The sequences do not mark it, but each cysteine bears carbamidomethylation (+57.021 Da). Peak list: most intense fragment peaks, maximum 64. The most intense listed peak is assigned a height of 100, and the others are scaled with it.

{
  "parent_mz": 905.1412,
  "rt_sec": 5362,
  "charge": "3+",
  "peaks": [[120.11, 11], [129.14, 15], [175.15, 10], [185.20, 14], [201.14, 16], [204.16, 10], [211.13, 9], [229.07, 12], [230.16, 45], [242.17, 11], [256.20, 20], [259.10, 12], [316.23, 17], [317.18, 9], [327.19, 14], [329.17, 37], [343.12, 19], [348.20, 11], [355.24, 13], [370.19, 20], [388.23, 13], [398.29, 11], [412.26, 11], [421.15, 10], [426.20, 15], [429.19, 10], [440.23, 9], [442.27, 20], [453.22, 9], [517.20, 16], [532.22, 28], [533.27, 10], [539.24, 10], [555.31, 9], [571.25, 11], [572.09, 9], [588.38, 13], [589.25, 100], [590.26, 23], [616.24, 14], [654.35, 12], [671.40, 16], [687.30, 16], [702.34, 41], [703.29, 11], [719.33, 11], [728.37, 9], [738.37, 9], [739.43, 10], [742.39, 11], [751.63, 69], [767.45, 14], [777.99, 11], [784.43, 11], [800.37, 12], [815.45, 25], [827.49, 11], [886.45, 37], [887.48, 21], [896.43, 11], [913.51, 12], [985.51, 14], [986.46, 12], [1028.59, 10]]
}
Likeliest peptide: TQVLNDISLDIPSGQM[Oxidation]VALLGPSGSGK
Estimated probability: 99%
Chemical formula: C116H197N31O41S | Monoisotopic mass: 2712.4004 Da | Precursor error: +0.5 ppm | Matched intensity: 50% | Backbone bonds with an ion: 14 of 26 | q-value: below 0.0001 | Order not shown by the fragments: T1-Q2, N5-D6, S8-I11, P12-M16, P22-S23, G24-S25, G26-K27
Ions assigned: y2 (204.16); y4 (348.20); y6 (532.22); y7 (589.25); y8 (702.34); y9 (815.45); y10 (886.45); y11 (985.51); y16++ (751.63); b2 (230.16); b3 (329.17); b4 (442.27); b6 (671.40); b7 (784.43); y7-H2O (571.25); b5-NH3 (539.24); y6 isotope (533.27); y7 isotope (590.26); y8 isotope (703.29); y10 isotope (887.48)

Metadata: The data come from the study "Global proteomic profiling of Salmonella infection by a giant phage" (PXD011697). Sample from Salmonella phage SPN3US. Conditions of this sample: material: cells; medium: M9CA medium with glucose. The proteins were cleaved with trypsin. MS used: Orbitrap Fusion Lumos. Fragment masses are of low resolution, good to about 0.5 m/z.